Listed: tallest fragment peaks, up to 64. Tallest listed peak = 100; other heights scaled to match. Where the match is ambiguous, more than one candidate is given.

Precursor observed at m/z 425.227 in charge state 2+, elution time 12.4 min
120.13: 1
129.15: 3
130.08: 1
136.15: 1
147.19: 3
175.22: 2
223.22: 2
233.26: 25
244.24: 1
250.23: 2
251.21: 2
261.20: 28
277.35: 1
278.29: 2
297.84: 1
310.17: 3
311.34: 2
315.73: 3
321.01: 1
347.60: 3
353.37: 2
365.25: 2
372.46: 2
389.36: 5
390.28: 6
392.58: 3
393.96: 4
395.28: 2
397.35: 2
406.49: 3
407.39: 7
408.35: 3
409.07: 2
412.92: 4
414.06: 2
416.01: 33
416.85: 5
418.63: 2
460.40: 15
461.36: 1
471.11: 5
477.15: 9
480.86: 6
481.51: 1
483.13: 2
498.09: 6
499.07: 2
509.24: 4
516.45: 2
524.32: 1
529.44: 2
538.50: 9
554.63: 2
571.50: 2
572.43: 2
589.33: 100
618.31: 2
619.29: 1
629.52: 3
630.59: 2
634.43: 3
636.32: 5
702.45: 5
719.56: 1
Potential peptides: {"FLEAQNK": "99%"}
Molecular formula: C38H60N10O12
Theoretical neutral mass: 848.4392 Da
Intensity explained: 60%
Measured neutral mass: 848.439 Da
Order not shown by the fragments: Q5-N6
Peak identities: [(129.15, "y1-18"), (147.19, "y1"), (233.26, "a2"), (261.20, "y2 or b2"), (389.36, "y3"), (390.28, "b3"), (416.01, "prec-18^2+"), (460.40, "y4"), (589.33, "y5"), (702.45, "y6")]

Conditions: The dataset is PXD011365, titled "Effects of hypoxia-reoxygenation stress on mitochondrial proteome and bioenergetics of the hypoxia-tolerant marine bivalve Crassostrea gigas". The sample under study is from Magallana gigas. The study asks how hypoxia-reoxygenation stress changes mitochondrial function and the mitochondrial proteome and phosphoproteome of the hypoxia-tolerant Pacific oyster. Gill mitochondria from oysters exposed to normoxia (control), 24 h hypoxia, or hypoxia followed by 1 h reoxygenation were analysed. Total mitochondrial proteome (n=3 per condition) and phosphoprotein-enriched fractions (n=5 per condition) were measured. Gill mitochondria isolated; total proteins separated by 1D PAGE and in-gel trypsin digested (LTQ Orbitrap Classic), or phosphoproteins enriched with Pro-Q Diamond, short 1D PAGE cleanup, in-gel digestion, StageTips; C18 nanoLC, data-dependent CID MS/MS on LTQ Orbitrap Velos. Recorded for this sample: material: gill mitochondria. The sample was digested using trypsin. Fragmentation used: CID. Expect fragment mass errors of up to 0.5 m/z.